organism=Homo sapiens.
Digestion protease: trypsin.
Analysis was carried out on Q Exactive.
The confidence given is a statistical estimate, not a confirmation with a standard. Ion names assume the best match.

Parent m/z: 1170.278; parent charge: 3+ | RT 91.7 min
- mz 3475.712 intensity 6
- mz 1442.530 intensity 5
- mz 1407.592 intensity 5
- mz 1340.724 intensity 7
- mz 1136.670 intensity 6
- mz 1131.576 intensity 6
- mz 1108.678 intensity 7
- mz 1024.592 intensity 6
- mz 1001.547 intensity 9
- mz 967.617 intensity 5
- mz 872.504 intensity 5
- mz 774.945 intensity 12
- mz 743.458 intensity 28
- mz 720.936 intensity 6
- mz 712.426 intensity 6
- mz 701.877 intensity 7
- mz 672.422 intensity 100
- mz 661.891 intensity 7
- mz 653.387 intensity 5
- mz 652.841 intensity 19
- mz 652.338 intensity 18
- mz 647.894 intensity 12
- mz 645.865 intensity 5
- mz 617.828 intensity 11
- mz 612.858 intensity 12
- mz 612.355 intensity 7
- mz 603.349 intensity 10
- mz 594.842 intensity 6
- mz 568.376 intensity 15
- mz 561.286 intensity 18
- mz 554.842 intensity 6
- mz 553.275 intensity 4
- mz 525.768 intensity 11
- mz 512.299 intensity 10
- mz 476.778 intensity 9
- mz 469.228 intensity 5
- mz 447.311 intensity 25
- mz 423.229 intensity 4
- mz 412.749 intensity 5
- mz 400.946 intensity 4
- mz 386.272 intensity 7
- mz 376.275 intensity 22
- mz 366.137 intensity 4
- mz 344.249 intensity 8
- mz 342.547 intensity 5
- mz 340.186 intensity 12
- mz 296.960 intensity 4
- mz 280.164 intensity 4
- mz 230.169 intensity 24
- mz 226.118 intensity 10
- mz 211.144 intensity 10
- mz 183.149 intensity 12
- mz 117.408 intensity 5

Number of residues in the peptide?
Number of residues: 29.

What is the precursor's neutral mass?
That works out to 3507.812 Da: (m/z − 1.00728) × 3.

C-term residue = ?
K, lysine.

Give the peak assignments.
- 376.275: y1 +K[+229.1629]
- 447.311: y2 +A
- 672.422: y4 +PQ
- 743.458: y5 +A
- 872.504: y6 +E
- 1001.547: y7 +E
- 1340.724: y10 +PLE
- 386.272: b1 +[+229.1629]-R
- 525.768: b7^2
- 561.286: b8^2 +A
- 617.828: b9^2 +I
- 568.376: b3-H3PO4
- 412.749: b6-H3PO4^2
- 476.778: b7-H3PO4^2
- 512.299: b8-H3PO4^2
- 1136.670: b9-H3PO4
- 612.355: b10-H3PO4^2
- 652.338: b10-H2O^2
- 661.891: b11-H3PO4^2
- 701.877: b11-H2O^2
- 183.149: int(PL-CO)
- 211.144: int(PL)
- 226.118: int(PQ)
- 340.186: int(PLE)
- 469.228: int(PLEE)
- 230.169: whole tag
- 652.841: b10-H2O^2+i

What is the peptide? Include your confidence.
[+229.1629]-RLS[+79.9663]AQGQAISVVGSLSSMSPLEEEAPQAK[+229.1629]
Estimated confidence: very strong

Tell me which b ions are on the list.
b1, b7, b8 and b9.

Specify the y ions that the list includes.
y1, y2, y4, y5, y6, y7 and y10.